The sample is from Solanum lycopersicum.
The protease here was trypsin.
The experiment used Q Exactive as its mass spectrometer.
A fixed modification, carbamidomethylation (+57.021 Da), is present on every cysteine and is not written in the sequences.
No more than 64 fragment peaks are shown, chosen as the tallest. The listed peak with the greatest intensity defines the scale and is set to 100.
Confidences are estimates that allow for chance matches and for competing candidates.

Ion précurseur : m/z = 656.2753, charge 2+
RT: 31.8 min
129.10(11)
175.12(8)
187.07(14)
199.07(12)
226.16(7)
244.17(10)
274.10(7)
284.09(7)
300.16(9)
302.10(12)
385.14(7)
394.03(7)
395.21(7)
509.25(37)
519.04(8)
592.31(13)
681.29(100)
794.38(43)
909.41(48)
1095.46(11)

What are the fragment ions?
681.29 -> y(6), 909.41 -> y(8), 794.38 -> y(7), 509.25 -> y(4), 187.07 -> internal GE, 302.10 -> internal GED, 199.07 -> b(2)-H2O, 1095.46 -> y(10), 175.12 -> y(1), 284.09 -> internal GED-H2O, 385.14 -> b(4)-H2O, 395.21 -> y(3), 274.10 -> b(3)

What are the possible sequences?
ESGEDLGDNGYR - confident